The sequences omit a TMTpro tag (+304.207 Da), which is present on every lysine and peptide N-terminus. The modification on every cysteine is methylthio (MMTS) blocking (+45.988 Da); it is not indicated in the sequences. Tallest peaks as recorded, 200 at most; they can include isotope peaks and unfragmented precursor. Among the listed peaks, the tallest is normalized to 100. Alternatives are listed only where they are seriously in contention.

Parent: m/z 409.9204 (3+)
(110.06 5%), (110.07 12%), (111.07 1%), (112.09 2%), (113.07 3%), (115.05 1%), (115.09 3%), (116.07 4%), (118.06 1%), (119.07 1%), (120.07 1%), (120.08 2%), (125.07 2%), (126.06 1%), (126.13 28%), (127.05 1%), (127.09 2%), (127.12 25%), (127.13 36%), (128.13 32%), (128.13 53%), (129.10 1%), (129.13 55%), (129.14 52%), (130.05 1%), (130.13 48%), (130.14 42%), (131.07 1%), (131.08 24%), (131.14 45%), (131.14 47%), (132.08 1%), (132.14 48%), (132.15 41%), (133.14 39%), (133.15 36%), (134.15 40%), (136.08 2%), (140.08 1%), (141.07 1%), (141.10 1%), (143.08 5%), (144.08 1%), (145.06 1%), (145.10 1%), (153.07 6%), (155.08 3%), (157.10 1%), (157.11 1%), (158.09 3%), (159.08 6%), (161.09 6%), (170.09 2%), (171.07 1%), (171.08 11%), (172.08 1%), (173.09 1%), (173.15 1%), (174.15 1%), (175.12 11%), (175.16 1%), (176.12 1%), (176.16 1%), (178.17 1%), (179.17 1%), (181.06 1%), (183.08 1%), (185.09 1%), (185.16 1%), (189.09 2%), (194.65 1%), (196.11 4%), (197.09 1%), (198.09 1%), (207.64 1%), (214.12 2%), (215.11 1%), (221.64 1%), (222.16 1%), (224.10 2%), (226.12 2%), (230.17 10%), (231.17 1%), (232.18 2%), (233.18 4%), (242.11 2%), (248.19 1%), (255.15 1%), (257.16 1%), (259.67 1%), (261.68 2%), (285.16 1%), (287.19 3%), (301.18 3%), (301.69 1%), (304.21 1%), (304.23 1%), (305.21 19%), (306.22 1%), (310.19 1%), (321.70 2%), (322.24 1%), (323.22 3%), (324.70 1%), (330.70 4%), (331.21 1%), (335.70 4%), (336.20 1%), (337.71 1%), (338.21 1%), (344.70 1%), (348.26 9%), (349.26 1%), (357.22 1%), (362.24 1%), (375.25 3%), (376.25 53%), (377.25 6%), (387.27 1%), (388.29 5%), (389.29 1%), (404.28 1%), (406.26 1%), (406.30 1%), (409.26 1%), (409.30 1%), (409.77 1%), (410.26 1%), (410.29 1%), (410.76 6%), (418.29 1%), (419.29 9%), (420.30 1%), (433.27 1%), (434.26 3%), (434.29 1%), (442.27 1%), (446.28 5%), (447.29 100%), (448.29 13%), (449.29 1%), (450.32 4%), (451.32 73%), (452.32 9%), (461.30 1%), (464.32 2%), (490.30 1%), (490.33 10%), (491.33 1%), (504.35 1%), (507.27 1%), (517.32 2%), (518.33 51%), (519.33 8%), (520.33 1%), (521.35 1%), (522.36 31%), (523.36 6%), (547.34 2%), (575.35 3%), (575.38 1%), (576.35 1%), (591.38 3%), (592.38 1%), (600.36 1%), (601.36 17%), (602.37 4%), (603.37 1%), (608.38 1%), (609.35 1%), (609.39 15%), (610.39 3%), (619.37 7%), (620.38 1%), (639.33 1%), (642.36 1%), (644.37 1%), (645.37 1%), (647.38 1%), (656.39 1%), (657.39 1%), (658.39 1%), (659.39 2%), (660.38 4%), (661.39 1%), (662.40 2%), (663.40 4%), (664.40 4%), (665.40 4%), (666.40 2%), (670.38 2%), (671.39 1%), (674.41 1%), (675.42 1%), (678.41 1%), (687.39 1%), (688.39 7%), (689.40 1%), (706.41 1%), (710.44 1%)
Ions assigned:
ion	m/z
y1+ +K	451.32
y2+ +A	522.36
y2++	261.68
y3+ +S	609.39
y4+ +T	710.44
b1+ +A	376.25
b2+ +A	447.29
b3+ +A	518.33
b4+ +T	619.37
b5+ +S	706.41
y1-NH3+	434.29
y2-H2O+	504.35
y3-H2O+	591.38
b4-H2O+	601.36
b5-H2O+	688.39
a1+	348.26
a2+	419.29
a3+	490.33
a5+	678.41
int AA-CO	115.09
int SA-CO	131.08
int SA-H2O	141.07
int AA	143.08
int AT-CO	145.10
int AT-H2O	155.08
int SA	159.08
int TS-CO	161.09
int TS-H2O	171.08
int AT	173.09
int TS	189.09
intact tag	305.21
reporter ion	126.13
reporter ion	127.12
reporter ion	127.13
reporter ion	128.13
reporter ion	128.13
reporter ion	129.13
reporter ion	129.14
reporter ion	130.13
reporter ion	130.14
reporter ion	131.14
reporter ion	131.14
reporter ion	132.14
reporter ion	132.15
reporter ion	133.14
reporter ion	133.15
reporter ion	134.15
int SA-CO iso1	132.08
int TS-H2O iso1	172.08
intact tag iso1	306.22
a1+ iso1	349.26
b1+ iso1	377.25
a2+ iso1	420.30
b2+ iso1	448.29
b2+ iso2	449.29
y1+ iso1	452.32
a3+ iso1	491.33
b3+ iso1	519.33
b3+ iso2	520.33
y2+ iso1	523.36
y3-H2O+ iso1	592.38
b4-H2O+ iso1	602.37
b4-H2O+ iso2	603.37
y3+ iso1	610.39
b4+ iso1	620.38
b5-H2O+ iso1	689.40
Possible sequences: {"AAATSAK": "99%"}
Modified residues: only the fixed ones
Error: -7.0 ppm
Intensity explained: 84%
Observed mass: 1226.739 Da
Order taken from the database: none

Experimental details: Sample origin: Homo sapiens. Sample details: strain: LNCaP; material: nuclear lysate. Proteins were digested with trypsin. Mass spectrometer: Orbitrap Exploris 480. Fragmentation method: HCD.